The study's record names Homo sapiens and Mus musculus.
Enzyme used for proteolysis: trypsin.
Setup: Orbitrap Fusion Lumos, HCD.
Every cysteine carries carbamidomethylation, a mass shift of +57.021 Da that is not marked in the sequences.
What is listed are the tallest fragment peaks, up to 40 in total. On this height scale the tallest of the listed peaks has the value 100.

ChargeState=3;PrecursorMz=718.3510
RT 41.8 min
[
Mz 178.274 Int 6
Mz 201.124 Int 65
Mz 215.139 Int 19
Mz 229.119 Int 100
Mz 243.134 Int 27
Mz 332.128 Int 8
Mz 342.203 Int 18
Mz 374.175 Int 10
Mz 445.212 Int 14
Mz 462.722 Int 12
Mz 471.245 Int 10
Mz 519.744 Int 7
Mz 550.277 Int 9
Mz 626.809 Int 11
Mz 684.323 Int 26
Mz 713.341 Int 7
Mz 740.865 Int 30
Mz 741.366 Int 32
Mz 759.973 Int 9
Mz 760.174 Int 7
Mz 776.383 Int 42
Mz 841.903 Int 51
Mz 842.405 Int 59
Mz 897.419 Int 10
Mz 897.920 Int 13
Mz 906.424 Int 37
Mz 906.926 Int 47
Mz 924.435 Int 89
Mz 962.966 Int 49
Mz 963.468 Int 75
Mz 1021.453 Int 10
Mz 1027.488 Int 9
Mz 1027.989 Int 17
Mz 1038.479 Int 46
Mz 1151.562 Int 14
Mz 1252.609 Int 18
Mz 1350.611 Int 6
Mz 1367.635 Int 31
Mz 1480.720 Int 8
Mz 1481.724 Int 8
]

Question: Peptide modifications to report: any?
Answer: Nope.

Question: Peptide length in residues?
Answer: Number of residues: 18.

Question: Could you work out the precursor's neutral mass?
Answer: The calculation (m/z − 1.00728) × 3 returns 2152.031 Da.

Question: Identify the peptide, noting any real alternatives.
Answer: VELEMAIDTLNPNYCRSK
Match confidence: confident

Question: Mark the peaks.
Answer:
229.119: b2
924.435: y7
963.468: y16(2+)+i
201.124: a2
842.405: y14(2+)+i
841.903: y14(2+)
962.966: y16(2+)
906.926: y15(2+)+i
1038.479: y8
776.383: y13(2+)
906.424: y15(2+)
741.366: y12(2+)+i
1367.635: y11
740.865: y12(2+)
243.134: internal-EL
684.323: y11(2+)
215.139: internal-TL
342.203: b3
1252.609: y10
1027.989: y17(2+)+i
1151.562: y9
445.212: internal-LEMA
897.920: y15-H2O(2+)+i
462.722: y7(2+)
626.809: y10(2+)
1021.453: y8-NH3
374.175: internal-LEM
897.419: y15-H2O(2+)
471.245: b4
550.277: y4
1027.488: y17(2+)
332.128: internal-EMA
1481.724: y12+i
1480.720: y12
713.341: y5
519.744: y8(2+)
1350.611: y11-NH3

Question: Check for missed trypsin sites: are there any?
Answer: Missed after R16; count 1.

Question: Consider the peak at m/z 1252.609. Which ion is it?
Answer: The ion observed at m/z 1252.609 is y10. It represents the last 10 residues (TLNPNYCRSK), charge 1+.

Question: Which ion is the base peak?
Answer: mz=229.119; ion=b2; description=the first 2 residues (VE), charge 1+